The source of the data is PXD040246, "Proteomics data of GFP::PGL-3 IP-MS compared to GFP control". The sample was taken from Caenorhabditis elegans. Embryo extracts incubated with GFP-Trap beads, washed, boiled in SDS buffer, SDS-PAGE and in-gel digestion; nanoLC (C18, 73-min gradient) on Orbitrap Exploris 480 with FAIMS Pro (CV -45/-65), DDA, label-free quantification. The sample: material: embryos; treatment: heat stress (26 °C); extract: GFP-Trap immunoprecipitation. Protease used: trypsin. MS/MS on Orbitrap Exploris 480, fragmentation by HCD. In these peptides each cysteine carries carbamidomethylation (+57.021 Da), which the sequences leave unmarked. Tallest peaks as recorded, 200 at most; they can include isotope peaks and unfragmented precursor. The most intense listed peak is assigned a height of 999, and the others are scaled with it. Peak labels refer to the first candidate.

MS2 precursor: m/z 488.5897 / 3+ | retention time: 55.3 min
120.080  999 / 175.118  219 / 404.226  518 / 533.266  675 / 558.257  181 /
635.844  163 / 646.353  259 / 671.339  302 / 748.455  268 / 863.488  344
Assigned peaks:
175.118  y1 +R
404.226  y4 +GAT
533.266  y5 +E
646.353  y6 +L
558.257  b5
671.339  b6 +L
120.080  immonium F
Sequence: M[+15.9949]PEALLFLEGATR
Probability: 99%
Theoretical neutral mass: 1462.7490 Da | Mass error: -1.2 ppm | Intensity explained: 80% | Precursor neutral mass: 1462.747 Da | Order taken from the database: M1-L5, G10-T12